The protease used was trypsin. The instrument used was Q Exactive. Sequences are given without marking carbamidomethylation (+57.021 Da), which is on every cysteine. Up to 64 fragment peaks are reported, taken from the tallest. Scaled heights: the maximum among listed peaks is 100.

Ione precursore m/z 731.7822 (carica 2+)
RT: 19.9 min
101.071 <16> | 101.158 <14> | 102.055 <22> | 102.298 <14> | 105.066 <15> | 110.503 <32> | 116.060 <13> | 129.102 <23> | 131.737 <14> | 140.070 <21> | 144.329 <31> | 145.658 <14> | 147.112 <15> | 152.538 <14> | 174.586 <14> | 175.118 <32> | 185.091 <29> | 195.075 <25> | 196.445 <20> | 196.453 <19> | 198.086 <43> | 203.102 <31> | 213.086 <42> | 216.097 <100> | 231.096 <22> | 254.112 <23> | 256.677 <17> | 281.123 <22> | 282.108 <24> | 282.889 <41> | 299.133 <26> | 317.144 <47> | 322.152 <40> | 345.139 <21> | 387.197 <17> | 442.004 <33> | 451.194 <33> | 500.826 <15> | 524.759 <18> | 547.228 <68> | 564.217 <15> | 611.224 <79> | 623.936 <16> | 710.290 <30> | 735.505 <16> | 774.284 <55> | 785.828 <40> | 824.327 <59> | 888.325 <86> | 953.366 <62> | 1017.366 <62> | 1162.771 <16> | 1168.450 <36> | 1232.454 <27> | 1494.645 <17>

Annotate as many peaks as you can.
y1+: 175.118
y2+: 322.152
y3+: 451.194
y4+: 611.224
y5+: 774.284
y6+: 888.325
y7+: 1017.366
y9+: 1232.454
b2+: 231.096
y3-CH4SO+: 387.197
y4-CH4SO+: 547.228
y5-CH4SO+: 710.290
y6-CH4SO+: 824.327
y7-CH4SO+: 953.366
y8-H2O++: 564.217
b2-H2O+: 213.086
a1+: 102.055
a2+: 203.102
internal TSQ-H2O: 299.133
internal TSQ: 317.144
internal SQE: 345.139
imm. Q: 101.071

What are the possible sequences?
ETSQENYCEM[Oxidation]R
Estimated confidence: 0.99

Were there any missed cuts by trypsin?
Zero.

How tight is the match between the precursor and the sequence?
By calculation the m/z is 731.7823, which means an error of -0.1 ppm.

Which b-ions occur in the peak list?
b2.

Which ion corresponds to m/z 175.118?
Assignment for m/z 175.118: y1+, i.e. the last residue (R), charge 1+.